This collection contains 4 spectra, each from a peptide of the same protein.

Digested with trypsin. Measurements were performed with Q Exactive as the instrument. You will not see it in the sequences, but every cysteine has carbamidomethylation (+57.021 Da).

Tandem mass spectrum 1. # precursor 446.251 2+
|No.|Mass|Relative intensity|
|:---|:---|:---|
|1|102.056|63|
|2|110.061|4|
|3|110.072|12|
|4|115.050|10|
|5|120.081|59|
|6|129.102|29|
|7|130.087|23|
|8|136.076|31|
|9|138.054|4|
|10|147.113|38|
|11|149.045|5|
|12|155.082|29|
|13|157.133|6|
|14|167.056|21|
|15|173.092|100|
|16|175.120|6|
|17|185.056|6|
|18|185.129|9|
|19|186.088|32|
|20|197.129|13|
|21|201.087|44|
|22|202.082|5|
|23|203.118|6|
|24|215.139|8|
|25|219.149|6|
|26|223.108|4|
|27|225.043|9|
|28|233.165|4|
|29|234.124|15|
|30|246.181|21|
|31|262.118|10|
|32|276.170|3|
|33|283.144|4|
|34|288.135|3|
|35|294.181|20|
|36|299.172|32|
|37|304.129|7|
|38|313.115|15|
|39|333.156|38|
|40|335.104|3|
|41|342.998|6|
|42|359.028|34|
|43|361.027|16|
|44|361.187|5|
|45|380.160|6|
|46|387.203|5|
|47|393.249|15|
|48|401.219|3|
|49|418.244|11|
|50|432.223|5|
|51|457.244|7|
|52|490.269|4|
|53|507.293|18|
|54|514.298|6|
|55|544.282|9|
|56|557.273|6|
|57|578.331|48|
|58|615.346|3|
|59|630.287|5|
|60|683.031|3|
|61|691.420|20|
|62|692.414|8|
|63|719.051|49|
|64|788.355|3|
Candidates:
- AEIANFVK (confident)
Peaks accounted for: 102.056 -> Imm-E | 120.081 -> Imm-F | 129.102 -> y1-18 | 130.087 -> y1-17 | 147.113 -> y1 | 173.092 -> a2 | 201.087 -> b2 | 246.181 -> y2 | 299.172 -> internal IAN | 333.156 -> internal ANF | 361.187 -> internal NFV | 393.249 -> y3 | 432.223 -> internal ANFV | 490.269 -> y4-17 | 507.293 -> y4 | 578.331 -> y5 | 691.420 -> y6

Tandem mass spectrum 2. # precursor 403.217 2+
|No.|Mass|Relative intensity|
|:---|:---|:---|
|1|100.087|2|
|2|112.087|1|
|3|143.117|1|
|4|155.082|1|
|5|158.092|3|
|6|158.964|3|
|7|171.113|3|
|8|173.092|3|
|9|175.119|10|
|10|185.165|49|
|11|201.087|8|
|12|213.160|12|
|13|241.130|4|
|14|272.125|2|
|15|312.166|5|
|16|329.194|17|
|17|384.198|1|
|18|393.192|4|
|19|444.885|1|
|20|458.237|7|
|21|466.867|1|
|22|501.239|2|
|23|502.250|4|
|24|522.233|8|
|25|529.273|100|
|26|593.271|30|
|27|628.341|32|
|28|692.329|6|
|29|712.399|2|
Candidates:
- IVAEAM[+15.9949]R (confident)
Peaks accounted for: 112.087 -> Imm-R-17 | 158.092 -> y1-17 | 175.119 -> y1 | 185.165 -> a2 | 213.160 -> b2 | 272.125 -> internal AEA | 329.194 -> y3-64 | 393.192 -> y3 | 458.237 -> y4-64 | 522.233 -> y4 | 529.273 -> y5-64 | 593.271 -> y5 | 628.341 -> y6-64

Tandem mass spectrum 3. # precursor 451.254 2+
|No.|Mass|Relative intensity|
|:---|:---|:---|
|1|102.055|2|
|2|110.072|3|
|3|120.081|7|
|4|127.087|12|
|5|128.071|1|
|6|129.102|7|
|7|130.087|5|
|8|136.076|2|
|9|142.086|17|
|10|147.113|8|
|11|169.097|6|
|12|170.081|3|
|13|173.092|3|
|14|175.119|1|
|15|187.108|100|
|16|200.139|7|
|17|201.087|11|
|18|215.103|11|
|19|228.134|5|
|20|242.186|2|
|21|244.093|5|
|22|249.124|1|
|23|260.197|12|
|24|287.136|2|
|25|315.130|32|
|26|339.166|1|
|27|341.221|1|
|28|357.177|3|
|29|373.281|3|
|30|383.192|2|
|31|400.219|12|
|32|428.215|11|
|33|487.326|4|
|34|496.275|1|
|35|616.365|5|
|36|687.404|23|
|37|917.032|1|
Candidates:
- DVAENILK (confident)
Peaks accounted for: 102.055 -> Imm-E | 129.102 -> y1-18 | 130.087 -> y1-17 | 147.113 -> y1 | 173.092 -> internal AE-28 | 187.108 -> a2 | 200.139 -> internal NI-28 | 201.087 -> internal AE | 215.103 -> b2 | 228.134 -> internal NI | 242.186 -> y2-18 | 244.093 -> internal EN | 260.197 -> y2 | 315.130 -> internal AEN | 339.166 -> internal ENI-18 | 341.221 -> internal NIL | 357.177 -> internal ENI | 373.281 -> y3 | 428.215 -> internal AENI | 487.326 -> y4 | 616.365 -> y5 | 687.404 -> y6

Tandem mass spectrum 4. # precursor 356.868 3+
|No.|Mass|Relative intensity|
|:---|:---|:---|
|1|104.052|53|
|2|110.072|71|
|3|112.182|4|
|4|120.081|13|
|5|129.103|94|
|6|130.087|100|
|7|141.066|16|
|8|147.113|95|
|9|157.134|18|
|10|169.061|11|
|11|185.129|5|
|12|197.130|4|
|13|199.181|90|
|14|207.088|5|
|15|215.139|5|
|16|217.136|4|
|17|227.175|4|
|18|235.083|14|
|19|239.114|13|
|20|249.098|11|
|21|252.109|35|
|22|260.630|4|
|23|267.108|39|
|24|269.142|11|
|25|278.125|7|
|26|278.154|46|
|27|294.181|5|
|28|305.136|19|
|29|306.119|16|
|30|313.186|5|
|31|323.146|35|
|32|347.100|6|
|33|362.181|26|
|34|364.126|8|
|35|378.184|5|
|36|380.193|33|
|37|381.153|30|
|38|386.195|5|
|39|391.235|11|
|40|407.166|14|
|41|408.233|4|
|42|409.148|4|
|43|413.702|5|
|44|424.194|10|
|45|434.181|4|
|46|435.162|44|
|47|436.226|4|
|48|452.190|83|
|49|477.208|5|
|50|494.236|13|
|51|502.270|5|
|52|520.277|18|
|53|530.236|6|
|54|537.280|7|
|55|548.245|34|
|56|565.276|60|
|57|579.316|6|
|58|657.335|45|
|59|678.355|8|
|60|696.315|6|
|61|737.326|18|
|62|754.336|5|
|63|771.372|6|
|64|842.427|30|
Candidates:
- LIANHEIMK (confident)
Peaks accounted for: 104.052 -> Imm-M | 110.072 -> Imm-H | 129.103 -> y1-18 | 130.087 -> y1-17 | 147.113 -> y1 | 157.134 -> internal IA-28 | 185.129 -> internal IA | 199.181 -> a2 | 227.175 -> b2 | 239.114 -> internal HE-28 | 249.098 -> internal HE-18 | 252.109 -> internal NH | 267.108 -> internal HE | 278.154 -> y2 | 323.146 -> internal ANH | 362.181 -> internal HEI-18 | 380.193 -> internal HEI | 381.153 -> internal NHE | 386.195 -> y6^2+ | 391.235 -> y3 | 436.226 -> internal IANH | 452.190 -> internal ANHE | 494.236 -> internal NHEI | 502.270 -> y4-18 | 520.277 -> y4 | 657.335 -> y5 | 678.355 -> b6 | 771.372 -> y6 | 842.427 -> y7

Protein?
Glycine reductase complex protein GrdC (grdC, S6A7X5, Treponema pedis).

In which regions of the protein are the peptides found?
LIANHEIMK (126-134), AEIANFVK (407-414), IVAEAMR (495-501), DVAENILK (502-509).

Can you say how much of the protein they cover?
In residues: 32 of 512, or 6%.